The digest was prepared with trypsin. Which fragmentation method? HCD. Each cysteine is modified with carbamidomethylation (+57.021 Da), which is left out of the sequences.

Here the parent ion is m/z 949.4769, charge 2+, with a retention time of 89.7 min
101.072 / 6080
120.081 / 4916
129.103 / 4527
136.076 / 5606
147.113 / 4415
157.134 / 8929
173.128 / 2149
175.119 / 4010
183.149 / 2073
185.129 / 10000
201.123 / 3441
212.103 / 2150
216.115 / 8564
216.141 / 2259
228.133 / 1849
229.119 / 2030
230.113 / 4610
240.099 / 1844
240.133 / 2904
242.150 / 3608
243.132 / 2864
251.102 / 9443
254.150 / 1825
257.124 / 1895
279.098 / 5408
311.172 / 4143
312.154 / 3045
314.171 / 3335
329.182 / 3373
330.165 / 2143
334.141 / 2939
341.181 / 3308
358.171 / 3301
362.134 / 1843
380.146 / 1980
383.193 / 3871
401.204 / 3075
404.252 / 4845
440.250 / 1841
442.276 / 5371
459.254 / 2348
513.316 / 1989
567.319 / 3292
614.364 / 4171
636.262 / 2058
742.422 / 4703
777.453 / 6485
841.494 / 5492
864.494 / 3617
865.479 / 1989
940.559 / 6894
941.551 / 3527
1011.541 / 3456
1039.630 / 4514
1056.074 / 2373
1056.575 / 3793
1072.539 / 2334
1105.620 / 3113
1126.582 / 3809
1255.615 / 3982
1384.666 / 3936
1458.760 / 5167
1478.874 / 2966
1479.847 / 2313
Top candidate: ALESLEEDFSPLYGSLK (firm)
Modifications: none; Molecular formula: C86H132N18O30; Error: +1.9 ppm; Matched intensity: 33%; Bonds covered: 10 of 16; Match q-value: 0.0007; Order not shown by the fragments: A1-L2, D8-S10, P11-L12, G14-L16
Fragment matches:
120.081	imm. F
129.103	y1-18
136.076	imm. Y
147.113	y1
157.134	a2
185.129	b2
312.154	LES-18 internal
314.171	b3
330.165	LES internal
383.193	b4-18
401.204	b4
404.252	y4
567.319	y5
777.453	y7
1126.582	y10
1255.615	y11
1384.666	y12